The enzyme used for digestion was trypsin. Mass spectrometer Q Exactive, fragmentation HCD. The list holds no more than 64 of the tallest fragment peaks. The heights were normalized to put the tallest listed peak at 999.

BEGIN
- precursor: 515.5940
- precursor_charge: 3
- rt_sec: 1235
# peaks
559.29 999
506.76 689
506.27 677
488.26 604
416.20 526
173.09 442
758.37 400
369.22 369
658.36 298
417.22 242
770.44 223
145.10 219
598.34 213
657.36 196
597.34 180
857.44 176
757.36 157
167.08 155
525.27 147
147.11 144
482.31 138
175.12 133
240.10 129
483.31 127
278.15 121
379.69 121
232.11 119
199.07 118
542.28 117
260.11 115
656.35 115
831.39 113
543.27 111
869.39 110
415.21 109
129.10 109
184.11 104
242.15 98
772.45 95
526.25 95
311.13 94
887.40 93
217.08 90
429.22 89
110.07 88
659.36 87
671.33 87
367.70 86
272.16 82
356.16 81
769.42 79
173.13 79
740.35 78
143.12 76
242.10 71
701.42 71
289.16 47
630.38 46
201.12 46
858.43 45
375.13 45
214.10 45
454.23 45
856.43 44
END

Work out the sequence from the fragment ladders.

At charge 3+, a precursor m/z of 515.5940 gives a neutral mass of 1543.760 Da.

For the y series, read from the C-terminus and start from water plus a proton (19.018):
y1 175.12: +156.10 = R
y2 289.16: +114.04 = N
y3 417.22: +128.06 = Q
y4 488.26: +71.04 = A
y5 559.29: +71.03 = A
y6 658.36: +99.07 = V
Step from the last y ion to MH+: 886.41 = a gap, left open

b series, N-terminal residue first, counted from a proton (1.007):
b2 242.15: +241.14 = a gap that could be L/I + Q
b ion 542.28: +300.13 = a gap that could be H + Y, or N + W
b ion 671.33: +129.05 = E
b ion 758.37: +87.04 = S
b ion 887.40: +129.03 = E

Putting the steps together: [241.14 Da][300.13 Da]ESEVAAQNR. This is not a full sequence.

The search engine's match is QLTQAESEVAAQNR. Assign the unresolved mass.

241.14: QL, 241.143 by calculation
300.13: TQA, 300.143 by calculation
Total: 1543.759 Da calculated, 1543.760 Da from the precursor.

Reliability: firm
Explained peaks: 559.29 -> y5+ | 488.26 -> y4+ | 758.37 -> b7+ | 658.36 -> y6+ | 417.22 -> y3+ | 525.27 -> b5-NH3+ | 175.12 -> y1+ | 542.28 -> b5+ | 869.39 -> b8-H2O+ | 242.15 -> b2+ | 887.40 -> b8+ | 671.33 -> b6+ | 740.35 -> b7-H2O+ | 289.16 -> y2+ | 454.23 -> b4-NH3+ | 856.43 -> y8-H2O+
Probably mixed in: TAVC[+57.0215]DIPPR/2 at m/z 514.76, with 173.09 -> b2+ | 272.16 -> b3+ | 369.22 -> y3+ | 597.34 -> y5+ | 757.36 -> y6+